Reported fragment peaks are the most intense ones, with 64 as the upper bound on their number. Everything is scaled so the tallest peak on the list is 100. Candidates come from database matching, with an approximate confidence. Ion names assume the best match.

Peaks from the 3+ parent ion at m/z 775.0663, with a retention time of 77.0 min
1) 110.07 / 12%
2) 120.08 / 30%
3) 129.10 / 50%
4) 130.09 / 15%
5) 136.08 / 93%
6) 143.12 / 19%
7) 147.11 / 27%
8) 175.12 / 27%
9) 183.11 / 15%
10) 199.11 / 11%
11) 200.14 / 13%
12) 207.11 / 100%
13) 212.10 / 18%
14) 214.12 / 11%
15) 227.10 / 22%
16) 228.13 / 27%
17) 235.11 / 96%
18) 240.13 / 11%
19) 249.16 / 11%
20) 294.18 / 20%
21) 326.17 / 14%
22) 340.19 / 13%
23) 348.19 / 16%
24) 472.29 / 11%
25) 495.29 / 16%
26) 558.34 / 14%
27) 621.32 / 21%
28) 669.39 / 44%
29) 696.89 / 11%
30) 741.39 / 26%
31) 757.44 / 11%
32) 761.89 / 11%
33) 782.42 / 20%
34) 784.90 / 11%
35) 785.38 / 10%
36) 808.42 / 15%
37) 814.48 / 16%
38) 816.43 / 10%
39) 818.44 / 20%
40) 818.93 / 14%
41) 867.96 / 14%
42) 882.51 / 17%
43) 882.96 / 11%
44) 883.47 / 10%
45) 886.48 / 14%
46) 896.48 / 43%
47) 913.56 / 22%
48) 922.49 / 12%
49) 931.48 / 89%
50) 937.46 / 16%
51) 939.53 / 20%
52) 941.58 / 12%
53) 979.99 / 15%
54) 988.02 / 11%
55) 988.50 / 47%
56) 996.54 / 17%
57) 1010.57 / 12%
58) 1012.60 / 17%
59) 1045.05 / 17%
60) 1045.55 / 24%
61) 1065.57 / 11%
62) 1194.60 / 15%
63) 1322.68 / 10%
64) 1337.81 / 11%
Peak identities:
207.11	a2
235.11	b2
136.08	Y immonium
931.48	y16(2+)
129.10	y1-18
988.50	y17(2+)
120.08	F immonium
228.13	int(IN)
147.11	y1
1045.55	y18(2+) 13C
227.10	int(PE)
818.44	y14(2+)
294.18	y2
212.10	int(NP)
1045.05	y18(2+)
348.19	b3
937.46	y8
808.42	y7
1194.60	y10
130.09	y1-17
979.99	y17-17(2+)
200.14	int(IN-28)
340.19	int(PEL)
1065.57	y9
199.11	int(PE-28)
882.96	y15(2+)
761.89	y13(2+)
Candidate sequences:
1) AYINPELAEKEKETGNELFK | 0.99
PTMs: none
Monoisotopic mass: 2322.1743 Da
Intensity explained: 58%
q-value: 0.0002
Species: Tenebrio molitor
Measured neutral mass: 2322.177 Da
Residues whose order the peaks leave open: A1-Y2, A8-K10, T14-L18

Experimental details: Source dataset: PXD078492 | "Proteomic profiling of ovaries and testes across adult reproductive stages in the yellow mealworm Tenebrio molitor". The sample originates from Tenebrio molitor. Sample details: material: ovary; time: 1 days post-eclosion. Digest: trypsin. Setup: Q Exactive HF, HCD.